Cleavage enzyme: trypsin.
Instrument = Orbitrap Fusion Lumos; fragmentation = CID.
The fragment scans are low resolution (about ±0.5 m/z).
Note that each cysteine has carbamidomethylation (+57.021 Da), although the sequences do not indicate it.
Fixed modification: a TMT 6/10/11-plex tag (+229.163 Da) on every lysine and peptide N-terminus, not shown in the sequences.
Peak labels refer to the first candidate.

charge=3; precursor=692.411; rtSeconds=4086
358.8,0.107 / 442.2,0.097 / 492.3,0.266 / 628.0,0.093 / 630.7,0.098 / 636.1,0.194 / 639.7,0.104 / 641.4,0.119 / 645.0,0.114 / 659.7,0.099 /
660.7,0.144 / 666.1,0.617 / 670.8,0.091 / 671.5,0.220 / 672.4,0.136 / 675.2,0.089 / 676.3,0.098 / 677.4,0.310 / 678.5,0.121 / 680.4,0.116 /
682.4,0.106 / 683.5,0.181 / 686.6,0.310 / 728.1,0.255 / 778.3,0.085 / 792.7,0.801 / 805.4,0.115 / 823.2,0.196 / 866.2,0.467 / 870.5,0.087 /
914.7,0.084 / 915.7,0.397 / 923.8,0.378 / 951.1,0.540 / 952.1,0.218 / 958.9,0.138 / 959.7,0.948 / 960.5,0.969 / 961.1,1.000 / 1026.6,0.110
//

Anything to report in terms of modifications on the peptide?
Modifications to report: none.

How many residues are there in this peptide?
A total of 16 residues.

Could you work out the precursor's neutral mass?
Using (m/z − 1.00728) × 3, the mass is 2074.211 Da.

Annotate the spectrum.
492.3 → y4
805.4 → y7 +ALE
823.2 → y13^2
641.4 → b5
636.1 → b9^2
671.5 → b10^2 +A
728.1 → b11^2 +L
792.7 → b12^2 +E
866.2 → b13^2 +F
915.7 → b14^2 +V
951.1 → b15^2 +A
686.6 → precursor-18^3

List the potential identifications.
GGSPLNTGKALEFVAR
Certainty: 99%

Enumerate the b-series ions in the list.
b5, b9, b10, b11, b12, b13, b14 and b15.

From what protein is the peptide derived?
Collagen alpha-3(VI) chain (COL6A3, P12111), residues 1510 to 1525.